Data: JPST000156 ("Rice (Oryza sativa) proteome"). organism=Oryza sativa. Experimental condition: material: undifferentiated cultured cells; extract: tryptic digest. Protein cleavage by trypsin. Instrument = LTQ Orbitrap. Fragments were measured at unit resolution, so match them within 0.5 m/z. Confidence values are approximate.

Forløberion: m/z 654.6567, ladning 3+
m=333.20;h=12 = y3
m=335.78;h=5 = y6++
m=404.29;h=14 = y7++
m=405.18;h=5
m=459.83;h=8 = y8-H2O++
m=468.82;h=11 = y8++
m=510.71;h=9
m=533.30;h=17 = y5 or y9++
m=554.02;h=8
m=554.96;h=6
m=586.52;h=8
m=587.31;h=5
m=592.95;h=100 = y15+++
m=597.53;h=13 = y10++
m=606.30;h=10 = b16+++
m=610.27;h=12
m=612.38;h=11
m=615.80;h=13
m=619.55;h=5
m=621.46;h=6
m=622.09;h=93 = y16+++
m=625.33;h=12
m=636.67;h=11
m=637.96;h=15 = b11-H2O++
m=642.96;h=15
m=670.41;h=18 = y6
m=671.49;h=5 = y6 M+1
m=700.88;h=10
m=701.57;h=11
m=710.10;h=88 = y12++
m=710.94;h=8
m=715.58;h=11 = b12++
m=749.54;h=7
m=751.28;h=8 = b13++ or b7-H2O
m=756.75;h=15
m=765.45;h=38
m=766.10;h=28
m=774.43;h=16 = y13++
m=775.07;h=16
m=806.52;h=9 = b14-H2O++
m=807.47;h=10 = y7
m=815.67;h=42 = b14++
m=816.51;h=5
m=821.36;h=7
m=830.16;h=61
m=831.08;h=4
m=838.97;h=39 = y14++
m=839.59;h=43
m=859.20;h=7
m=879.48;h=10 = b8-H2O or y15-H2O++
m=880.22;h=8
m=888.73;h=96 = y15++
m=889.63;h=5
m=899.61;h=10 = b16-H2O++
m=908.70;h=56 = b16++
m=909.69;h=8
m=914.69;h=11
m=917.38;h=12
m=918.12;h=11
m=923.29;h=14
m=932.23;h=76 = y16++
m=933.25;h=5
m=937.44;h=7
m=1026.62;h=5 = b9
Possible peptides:
#1 VSVEEPKKEEHHAEGEK - 0.99
Modified residues: none
Molecular formula: C83H132N24O31
Matched intensity: 63%
Precursor neutral mass: 1960.948 Da
Order not fixed by the main ion series: P6-K7, K8-E9, A13-E14, G15-E16